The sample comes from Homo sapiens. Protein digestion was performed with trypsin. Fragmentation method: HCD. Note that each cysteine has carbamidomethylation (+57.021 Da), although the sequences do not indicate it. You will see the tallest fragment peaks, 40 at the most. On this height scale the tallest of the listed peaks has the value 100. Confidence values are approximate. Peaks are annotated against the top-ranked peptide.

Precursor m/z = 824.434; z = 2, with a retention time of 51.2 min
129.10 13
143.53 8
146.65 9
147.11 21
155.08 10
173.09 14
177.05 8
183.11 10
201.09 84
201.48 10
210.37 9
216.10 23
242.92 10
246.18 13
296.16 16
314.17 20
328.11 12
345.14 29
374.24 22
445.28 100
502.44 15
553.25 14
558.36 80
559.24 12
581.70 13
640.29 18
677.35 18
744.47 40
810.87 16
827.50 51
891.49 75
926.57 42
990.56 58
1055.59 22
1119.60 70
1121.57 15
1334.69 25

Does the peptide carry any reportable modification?
Yep: oxidation on M8.

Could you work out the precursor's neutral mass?
By the relation M = (m/z − 1.00728) × 2, M is 1646.853 Da.

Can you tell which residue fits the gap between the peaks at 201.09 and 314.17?
Measured gap 113.08 versus residue mass 113.08: a match to leucine or isoleucine (L/I).

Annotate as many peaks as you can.
147.11 is y_1 +K | 246.18 is y_2 +V | 374.24 is y_3 +Q | 445.28 is y_4 +A | 558.36 is y_5 +I | 891.49 is y_8 +M[Oxidation]SV | 990.56 is y_9 +V | 1119.60 is y_10 +E | 1334.69 is y_12 +SQ | 201.09 is b_2 +EA | 314.17 is b_3 +L | 129.10 is y_1-H2O | 827.50 is y_8-CH4SO | 926.57 is y_9-CH4SO | 296.16 is b_3-H2O | 640.29 is b_6-H2O | 173.09 is a_2 | 216.10 is int(SQ) | 345.14 is int(SQE)

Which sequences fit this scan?
EALSQEVM[Oxidation]SVIAQVK (prob. 99%)

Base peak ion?
Peak m/z 445.28 -> y_4: the last 4 residues (AQVK), charge 1+.

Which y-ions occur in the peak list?
y1, y2, y3, y4, y5, y8, y9, y10 and y12.

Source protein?
Alpha-protein kinase 1 (ALPK1, Q96QP1), residues 402 to 416.

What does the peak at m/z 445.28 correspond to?
m/z 445.28 is assigned as y_4, that is, the last 4 residues (AQVK), charge 1+.